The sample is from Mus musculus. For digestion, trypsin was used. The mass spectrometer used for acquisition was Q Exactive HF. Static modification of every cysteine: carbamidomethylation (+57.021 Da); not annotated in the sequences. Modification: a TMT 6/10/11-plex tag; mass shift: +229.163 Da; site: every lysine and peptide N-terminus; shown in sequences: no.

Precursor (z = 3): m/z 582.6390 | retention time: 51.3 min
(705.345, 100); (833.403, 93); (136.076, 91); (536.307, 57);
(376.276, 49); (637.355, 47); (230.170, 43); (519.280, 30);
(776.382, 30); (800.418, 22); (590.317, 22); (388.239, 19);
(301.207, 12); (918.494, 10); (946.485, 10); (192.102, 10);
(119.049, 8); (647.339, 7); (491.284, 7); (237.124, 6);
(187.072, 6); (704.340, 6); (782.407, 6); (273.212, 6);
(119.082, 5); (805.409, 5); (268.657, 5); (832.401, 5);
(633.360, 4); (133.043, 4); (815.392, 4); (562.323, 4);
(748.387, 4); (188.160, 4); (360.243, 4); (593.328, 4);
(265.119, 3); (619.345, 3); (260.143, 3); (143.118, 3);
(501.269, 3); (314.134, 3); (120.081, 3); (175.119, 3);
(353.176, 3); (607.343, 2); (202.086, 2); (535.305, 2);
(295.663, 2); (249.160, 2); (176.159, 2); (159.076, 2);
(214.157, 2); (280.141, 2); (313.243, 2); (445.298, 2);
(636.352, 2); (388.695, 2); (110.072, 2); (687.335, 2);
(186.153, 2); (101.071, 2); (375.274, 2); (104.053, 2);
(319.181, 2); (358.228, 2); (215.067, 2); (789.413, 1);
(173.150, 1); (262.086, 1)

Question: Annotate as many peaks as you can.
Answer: 376.276 is y1, 536.307 is y2, 268.657 is y2++, 637.355 is y3, 319.181 is y3++, 800.418 is y4, 301.207 is b1, 388.239 is b2, 519.280 is b3, 590.317 is b4, 705.345 is b5, 776.382 is b6, 833.403 is b7, 946.485 is b8, 260.143 is y2-NH3++, 619.345 is y3-H2O, 782.407 is y4-H2O, 501.269 is b3-H2O, 687.335 is b5-H2O, 815.392 is b7-H2O, 273.212 is a1, 360.243 is a2, 491.284 is a3, 562.323 is a4, 748.387 is a6, 805.409 is a7, 918.494 is a8, 159.076 is int AD-CO, 187.072 is int AD, 237.124 is int YT-CO, 262.086 is int TC, 265.119 is int YT, 104.053 is imm(M), 133.043 is imm(C(cam)), 136.076 is imm(Y), 230.170 is intact tag

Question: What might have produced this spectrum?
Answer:
- ASMADAGLYTCK (prob. 99%)